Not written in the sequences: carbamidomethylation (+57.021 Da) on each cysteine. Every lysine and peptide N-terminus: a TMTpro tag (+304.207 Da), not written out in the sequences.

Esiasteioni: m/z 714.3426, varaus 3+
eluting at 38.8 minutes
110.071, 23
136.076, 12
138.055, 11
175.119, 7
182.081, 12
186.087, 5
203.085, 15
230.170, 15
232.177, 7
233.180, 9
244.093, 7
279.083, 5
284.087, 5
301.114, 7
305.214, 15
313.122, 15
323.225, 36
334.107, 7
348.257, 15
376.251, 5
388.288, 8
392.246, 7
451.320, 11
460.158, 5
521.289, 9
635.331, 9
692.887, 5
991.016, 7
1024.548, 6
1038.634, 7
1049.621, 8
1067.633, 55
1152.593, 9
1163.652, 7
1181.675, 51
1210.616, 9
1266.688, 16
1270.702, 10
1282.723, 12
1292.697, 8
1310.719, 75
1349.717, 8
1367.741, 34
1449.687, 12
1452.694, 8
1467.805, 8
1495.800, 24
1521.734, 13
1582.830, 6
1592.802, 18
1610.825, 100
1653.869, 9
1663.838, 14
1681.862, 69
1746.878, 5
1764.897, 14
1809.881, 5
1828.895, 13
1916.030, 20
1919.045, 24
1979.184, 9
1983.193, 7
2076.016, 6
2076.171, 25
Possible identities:
#1 SENKNEGQDAM(ox)MY, 0.95
Elemental formula: C76[13C]14H143N19[15N]4O32S2 | Calculated mass: 2140.0062 Da | Backbone bonds with an ion: 12 of 12 | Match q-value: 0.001 | Source protein: Neuroplastin (Nptn, P97546) | Residues: 245-257 | Protein's organism: Rattus norvegicus | Peptide ends: one end was not made by the enzyme | Order taken from the database: none
What each peak is: 1610.825 -> b9 | 1310.719 -> b6 | 1681.862 -> b10 | 1067.633 -> b4 | 1181.675 -> b5 | 1367.741 -> b7 | 1495.800 -> b8 | 1592.802 -> b9-H2O | 313.122 -> y2 | 305.214 -> tag ion | 1764.897 -> b11-CH4SO | 1663.838 -> b10-H2O | 1828.895 -> b11 | 136.076 -> imm. Y | 1282.723 -> a6 | 182.081 -> y1 | 521.289 -> b2 | 635.331 -> b3 | 1653.869 -> a10 | 1292.697 -> b6-H2O | 1467.805 -> a8 | 1049.621 -> b4-H2O | 392.246 -> b1 | 244.093 -> internal EN | 301.114 -> internal NEG | 334.107 -> internal DAM(ox) | 1582.830 -> a9 | 460.158 -> y3 | 186.087 -> internal GQ | 279.083 -> internal M(ox)M

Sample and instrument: Source organism: Rattus norvegicus. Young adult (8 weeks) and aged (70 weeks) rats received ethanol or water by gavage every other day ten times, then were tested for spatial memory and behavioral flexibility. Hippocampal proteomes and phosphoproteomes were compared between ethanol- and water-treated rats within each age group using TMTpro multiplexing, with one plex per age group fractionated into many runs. The proteins had been digested by trypsin. Mass spectrometer used: Q Exactive HF.